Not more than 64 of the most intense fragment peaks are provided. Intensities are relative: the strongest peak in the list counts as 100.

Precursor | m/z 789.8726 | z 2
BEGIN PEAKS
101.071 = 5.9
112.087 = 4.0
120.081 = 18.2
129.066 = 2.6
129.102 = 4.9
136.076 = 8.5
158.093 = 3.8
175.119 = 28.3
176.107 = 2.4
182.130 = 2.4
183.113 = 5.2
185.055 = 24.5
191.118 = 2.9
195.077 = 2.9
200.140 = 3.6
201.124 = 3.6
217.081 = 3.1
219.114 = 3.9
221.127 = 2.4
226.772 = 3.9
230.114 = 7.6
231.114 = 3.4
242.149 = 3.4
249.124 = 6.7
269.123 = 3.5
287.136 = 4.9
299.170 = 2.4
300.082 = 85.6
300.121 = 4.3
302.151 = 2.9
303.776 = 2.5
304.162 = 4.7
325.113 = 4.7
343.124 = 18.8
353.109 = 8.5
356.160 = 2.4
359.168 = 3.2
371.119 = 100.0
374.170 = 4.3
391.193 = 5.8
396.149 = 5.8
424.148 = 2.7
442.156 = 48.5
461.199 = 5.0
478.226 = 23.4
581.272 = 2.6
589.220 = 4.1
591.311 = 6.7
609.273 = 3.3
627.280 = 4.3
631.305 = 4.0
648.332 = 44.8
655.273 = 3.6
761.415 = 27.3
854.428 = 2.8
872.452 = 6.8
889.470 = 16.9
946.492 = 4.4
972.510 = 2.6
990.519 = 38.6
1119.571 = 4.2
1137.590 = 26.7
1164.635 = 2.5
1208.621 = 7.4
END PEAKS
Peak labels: Imm-Q = 101.07; Imm-R-NH3 = 112.09; Imm-F = 120.08; y1-NH3 = 158.09; y1 = 175.12; IS-H2O internal = 183.11; b2 = 185.06; AF-CO internal = 191.12; IS internal = 201.12; SE internal = 217.08; AF internal = 219.11; FT-CO internal = 221.13; TQ internal = 230.11; FT-H2O internal = 231.11; QL internal = 242.15; FT internal = 249.12; y2-NH3 = 287.14; QLG internal = 299.17; b3 = 300.08; y2 = 304.16; a4 = 343.12; b4-H2O = 353.11; b4 = 371.12; y3-NH3 = 374.17; y3 = 391.19; b5-H2O = 424.15; b5 = 442.16; y4-NH3 = 461.20; y4 = 478.23; b6 = 589.22; y5 = 591.31; y6-NH3 = 631.31; y6 = 648.33; y7 = 761.42; y8-NH3 = 872.45; y8 = 889.47; y9-H2O = 972.51; y9 = 990.52; y10-H2O = 1119.57; y10 = 1137.59; y11 = 1208.62
Hits:
1. SN[-17.0265]DAAFTQLGISSER (moderate, 75%)
2. anything else (very weak, 25%)
Measured neutral mass: 1577.731 Da

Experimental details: Species: Drosophila melanogaster. Sample details: extract: affinity pull-down. The proteins had been digested by trypsin. Precursors were fragmented using HCD; instrument: Q Exactive.